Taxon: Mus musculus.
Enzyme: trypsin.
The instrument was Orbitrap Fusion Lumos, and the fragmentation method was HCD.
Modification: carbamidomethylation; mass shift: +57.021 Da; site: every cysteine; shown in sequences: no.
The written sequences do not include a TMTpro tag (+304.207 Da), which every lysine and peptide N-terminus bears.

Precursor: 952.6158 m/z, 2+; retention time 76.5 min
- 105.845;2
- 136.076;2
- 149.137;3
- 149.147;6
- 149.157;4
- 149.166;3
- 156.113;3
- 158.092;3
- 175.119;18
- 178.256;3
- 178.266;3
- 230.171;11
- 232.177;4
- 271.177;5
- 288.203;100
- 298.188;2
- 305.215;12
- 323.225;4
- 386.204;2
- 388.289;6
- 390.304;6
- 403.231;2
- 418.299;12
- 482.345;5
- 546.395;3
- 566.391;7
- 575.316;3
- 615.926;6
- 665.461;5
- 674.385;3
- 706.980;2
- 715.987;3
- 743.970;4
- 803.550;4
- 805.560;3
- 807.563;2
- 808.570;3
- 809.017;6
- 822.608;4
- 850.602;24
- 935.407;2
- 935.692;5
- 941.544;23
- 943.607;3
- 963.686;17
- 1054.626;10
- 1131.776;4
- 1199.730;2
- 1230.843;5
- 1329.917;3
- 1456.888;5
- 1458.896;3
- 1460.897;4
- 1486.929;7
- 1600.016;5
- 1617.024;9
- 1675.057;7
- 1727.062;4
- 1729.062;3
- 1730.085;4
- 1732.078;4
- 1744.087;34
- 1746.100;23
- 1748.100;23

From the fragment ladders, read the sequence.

Given a precursor m/z of 952.6158 and a charge of 2+, the neutral mass equals 1903.217 Da.

y series read C-terminus first; origin at water plus a proton (19.018):
y1 175.119: +156.101 = R
y2 288.203: +113.084 = L/I
y3 403.231: +115.028 = D
y5 575.316: +172.085 = possibly A + T
y6 674.385: +99.069 = V
y ion 941.544: +267.159 = a gap, not read here
y ion 1054.626: +113.082 = L/I
y ion 1486.929: +432.303 = K(+304.21)
Step from the final y ion to the whole peptide (MH+): 417.30 = L/I with the terminal +304.21

Stepping through the b ions from the N-terminus, beginning from a proton (1.007):
b1 418.299: +417.292 = L/I with the terminal +304.21
b2 850.602: +432.303 = K(+304.21)
b3 963.686: +113.084 = L/I
b5 1131.776: +168.090 = possibly A + P
b6 1230.843: +99.067 = V
b7 1329.917: +99.074 = V
b ion 1617.024: +287.107 = possibly T + W
What remains between the final b ion and the whole peptide (MH+, less water)? 269.19 = possibly L/I + R

These singly charged ions give only part of the sequence: LKL<gap 168.090>VV<gap 172.085>DLR. Read L as L or I.

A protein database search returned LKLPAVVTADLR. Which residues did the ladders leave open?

PA accounts for the 168.090 gap (calc. 168.090).
TA accounts for the 172.085 gap (calc. 172.085).
Calculated mass 1903.212 Da; observed 1903.217 Da.

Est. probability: 99%
Fragment ions: 288.203 (y2+); 850.602 (b2+); 941.544 (y9+); 175.119 (y1+); 963.686 (b3+); 418.299 (b1+); 305.215 (tag ion); 1054.626 (y10+); 1617.024 (b10+); 1486.929 (y11+); 809.017 (b10++); 390.304 (a1+); 615.926 (b6++); 935.692 (a3+); 271.177 (y2-NH3+); 665.461 (b7++); 1230.843 (b6+); 822.608 (a2+); 1131.776 (b5+); 743.970 (y11++); 674.385 (y6+); 1329.917 (b7+); 546.395 (int. KL); 715.987 (b8++); 575.316 (y5+); 158.092 (y1-NH3+); 943.607 (precursor-H2O++); 706.980 (b8-H2O++); 403.231 (y3+); 386.204 (y3-NH3+)